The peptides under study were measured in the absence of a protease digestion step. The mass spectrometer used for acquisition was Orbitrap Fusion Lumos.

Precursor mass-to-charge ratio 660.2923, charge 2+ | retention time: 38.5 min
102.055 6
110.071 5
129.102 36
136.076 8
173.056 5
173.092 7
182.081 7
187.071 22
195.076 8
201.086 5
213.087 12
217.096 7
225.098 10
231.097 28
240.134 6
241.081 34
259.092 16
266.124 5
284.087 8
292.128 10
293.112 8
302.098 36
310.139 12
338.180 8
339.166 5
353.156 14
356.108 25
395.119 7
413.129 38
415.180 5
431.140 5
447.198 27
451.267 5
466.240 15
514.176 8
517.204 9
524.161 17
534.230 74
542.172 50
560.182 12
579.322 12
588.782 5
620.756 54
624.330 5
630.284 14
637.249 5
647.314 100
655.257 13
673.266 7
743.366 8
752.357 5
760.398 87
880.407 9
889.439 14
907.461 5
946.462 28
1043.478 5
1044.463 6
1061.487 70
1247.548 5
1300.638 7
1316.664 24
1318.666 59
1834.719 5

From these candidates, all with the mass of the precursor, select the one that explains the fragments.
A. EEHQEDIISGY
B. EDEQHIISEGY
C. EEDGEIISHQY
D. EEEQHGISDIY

Which one? C, EEDGEIISHQY. Matched b and y ion counts: 3 for A, 2 for B, 13 for C and 3 for D.

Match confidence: almost certain
Peak annotations:
647.314 y5
760.398 y6
534.230 y4
1061.487 y9
542.172 b5-H2O
413.129 b4-H2O
302.098 internal EDG
241.081 b2-H2O
231.097 a2
946.462 y8
447.198 y3
356.108 b3-H2O
187.071 internal GE
259.092 b2
466.240 internal ISHQ
889.439 y7
353.156 internal SHQ
630.284 y5-NH3
655.257 b6-H2O
560.182 b5
310.139 y2
225.098 internal SH
292.128 y2-H2O
517.204 y4-NH3
743.366 y6-NH3
293.112 y2-NH3
284.087 internal EDG-H2O
136.076 immonium Y
338.180 internal ISH
673.266 b6
182.081 y1
1044.463 y9-NH3
102.055 a1
451.267 internal IISH
110.071 immonium H
415.180 internal DGEI
266.124 internal HQ
431.140 b4
173.056 internal DG
1043.478 y9-H2O